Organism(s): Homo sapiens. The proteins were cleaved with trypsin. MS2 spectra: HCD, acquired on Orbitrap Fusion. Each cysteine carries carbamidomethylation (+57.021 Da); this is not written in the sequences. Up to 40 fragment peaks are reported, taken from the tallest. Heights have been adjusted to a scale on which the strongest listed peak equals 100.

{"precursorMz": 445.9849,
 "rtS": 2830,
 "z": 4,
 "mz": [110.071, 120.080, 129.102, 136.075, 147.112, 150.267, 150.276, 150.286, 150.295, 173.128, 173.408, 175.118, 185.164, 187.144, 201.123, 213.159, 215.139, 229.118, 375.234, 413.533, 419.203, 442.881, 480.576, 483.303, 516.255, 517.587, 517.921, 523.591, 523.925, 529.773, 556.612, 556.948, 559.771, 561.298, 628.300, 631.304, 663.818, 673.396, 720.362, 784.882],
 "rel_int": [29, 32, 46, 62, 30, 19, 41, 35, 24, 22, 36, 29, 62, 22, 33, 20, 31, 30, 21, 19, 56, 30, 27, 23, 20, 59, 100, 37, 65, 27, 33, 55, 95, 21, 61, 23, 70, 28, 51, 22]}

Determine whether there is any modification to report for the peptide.
No.

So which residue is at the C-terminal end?
R, arginine.

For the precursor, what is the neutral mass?
The expression (m/z − 1.00728) × 4 evaluates to 1779.910 Da.

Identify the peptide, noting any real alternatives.
IVELAHSGARPCDISR (99%)

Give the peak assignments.
m/z 110.071: Imm-H
m/z 173.128: int IS-CO
m/z 175.118: y1
m/z 185.164: a2
m/z 201.123: int IS
m/z 213.159: b2
m/z 229.118: int VE
m/z 375.234: y3
m/z 419.203: y11^3+
m/z 442.881: y12^3+
m/z 480.576: y13^3+
m/z 516.255: y9^2+
m/z 523.591: y14^3+
m/z 523.925: y14^3+ M+1
m/z 556.612: y15^3+
m/z 556.948: y15^3+ M+1
m/z 559.771: y10^2+
m/z 628.300: y11^2+
m/z 663.818: y12^2+
m/z 720.362: y13^2+
m/z 784.882: y14^2+

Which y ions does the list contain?
y1, y3, y9, y10, y11, y12, y13, y14 and y15.

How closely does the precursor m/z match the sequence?
Against the calculated m/z of 445.9835, the error is +3.1 ppm.